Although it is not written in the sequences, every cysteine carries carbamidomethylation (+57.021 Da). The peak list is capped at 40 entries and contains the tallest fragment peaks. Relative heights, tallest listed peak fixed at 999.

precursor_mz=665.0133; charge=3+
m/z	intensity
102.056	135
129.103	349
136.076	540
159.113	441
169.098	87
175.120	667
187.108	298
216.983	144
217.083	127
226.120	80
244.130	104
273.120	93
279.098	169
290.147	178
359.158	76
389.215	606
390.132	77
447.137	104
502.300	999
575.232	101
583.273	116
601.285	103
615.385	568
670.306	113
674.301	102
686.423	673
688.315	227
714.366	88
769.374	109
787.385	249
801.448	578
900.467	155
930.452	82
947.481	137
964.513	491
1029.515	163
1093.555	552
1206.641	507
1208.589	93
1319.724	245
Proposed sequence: VSEDDKLIEYDALLVDR - firm
Formula: C87H141N21O32
Matched intensity: 85%
Backbone bonds with an ion: 13 of 16
Neutral mass: 1992.018 Da
Order taken from the database: E3-K6
Ion assignments: 102.056 -> immonium E | 136.076 -> immonium Y | 159.113 -> a(2) | 169.098 -> b(2)-H2O | 175.120 -> y(1) | 187.108 -> b(2) | 217.083 -> int. SE | 244.130 -> int. DK | 273.120 -> y(2)-NH3 | 279.098 -> int. YD | 290.147 -> y(2) | 359.158 -> int. DDK | 389.215 -> y(3) | 447.137 -> int. SEDD | 502.300 -> y(4) | 615.385 -> y(5) | 674.301 -> b(6) | 686.423 -> y(6) | 769.374 -> b(7)-H2O | 787.385 -> b(7) | 801.448 -> y(7) | 900.467 -> b(8) | 947.481 -> y(16)++ | 964.513 -> y(8) | 1029.515 -> b(9) | 1093.555 -> y(9) | 1206.641 -> y(10) | 1319.724 -> y(11)

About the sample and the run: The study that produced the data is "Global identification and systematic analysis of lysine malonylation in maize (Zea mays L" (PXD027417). Organism of origin: Zea mays. Sample details: strain: Qingnong-11; material: young leaves; time: four-leaf stage; setting: greenhouse, 25 °C; extract: anti-malonyllysine antibody enrichment of tryptic peptides. Enzymatic digestion was performed using trypsin. How were the spectra acquired? On Q Exactive Plus, using HCD.